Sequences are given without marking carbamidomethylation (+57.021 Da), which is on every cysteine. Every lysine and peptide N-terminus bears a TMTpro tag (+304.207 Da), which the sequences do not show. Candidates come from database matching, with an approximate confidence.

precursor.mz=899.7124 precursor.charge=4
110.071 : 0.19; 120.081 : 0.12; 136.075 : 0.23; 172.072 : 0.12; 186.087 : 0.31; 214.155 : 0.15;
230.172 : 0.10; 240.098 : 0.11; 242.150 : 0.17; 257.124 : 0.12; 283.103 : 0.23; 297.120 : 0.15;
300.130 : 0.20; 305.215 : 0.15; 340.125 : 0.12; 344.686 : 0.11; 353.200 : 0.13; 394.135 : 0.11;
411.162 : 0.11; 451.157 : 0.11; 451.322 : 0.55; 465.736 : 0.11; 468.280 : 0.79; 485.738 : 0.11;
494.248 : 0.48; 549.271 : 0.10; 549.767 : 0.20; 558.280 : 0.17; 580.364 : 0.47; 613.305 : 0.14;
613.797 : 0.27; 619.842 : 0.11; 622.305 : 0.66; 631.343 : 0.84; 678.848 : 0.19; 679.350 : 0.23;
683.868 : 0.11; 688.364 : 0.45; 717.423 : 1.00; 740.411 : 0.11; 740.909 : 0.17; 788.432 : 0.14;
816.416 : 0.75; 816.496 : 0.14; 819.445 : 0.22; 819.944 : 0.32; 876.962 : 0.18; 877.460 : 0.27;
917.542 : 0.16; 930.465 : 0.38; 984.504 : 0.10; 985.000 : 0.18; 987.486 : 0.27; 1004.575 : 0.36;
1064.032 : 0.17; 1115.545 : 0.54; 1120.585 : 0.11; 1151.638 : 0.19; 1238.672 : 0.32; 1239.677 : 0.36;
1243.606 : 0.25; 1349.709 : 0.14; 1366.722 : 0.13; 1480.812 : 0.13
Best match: YYGQNGQQILSASQ[Deamidated]DGTLQSFSTVHEK, probability 60%; or YYGQNGQQILSASQDGTLQSFSTVHEK with an M+1 precursor, probability 35%
Protein match: WD repeat-containing protein 36 (WDR36, Q8NI36)
Taxon: Homo sapiens
Neutral mass: 3594.820 Da
Ions assigned for the leading candidate: 110.071: immonium H | 120.081: immonium F | 136.075: immonium Y | 172.072: NG internal | 186.087: GQ internal | 214.155: QI-CO internal | 242.150: QI internal | 257.124: QQ internal | 300.130: GQN internal | 305.215: cleaved tag | 451.322: y1 | 468.280: b1 | 580.364: y2 | 619.842: y8++ | 631.343: b2 | 683.868: y9++ | 688.364: b3 | 717.423: y3 | 740.411: y10++ | 740.909: y10++ 13C | 788.432: a4 | 816.416: b4 | 816.496: y4 | 819.445: y12++ | 819.944: y12++ 13C | 876.962: y13++ | 877.460: y13++ 13C | 917.542: y5 | 930.465: b5 | 985.000: y15++ | 987.486: b6 | 1004.575: y6 | 1064.032: y17++ | 1115.545: b7 | 1120.585: y18++ | 1151.638: y7 | 1238.672: y8 | 1239.677: y8 13C | 1243.606: b8 | 1349.709: y9-NH3 | 1366.722: y9

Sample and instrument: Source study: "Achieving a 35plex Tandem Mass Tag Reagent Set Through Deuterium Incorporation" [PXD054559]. Origin (species): Homo sapiens. Conditions of this sample: material: cells. Digestion of the proteins employed trypsin. Fragmentation was done with HCD.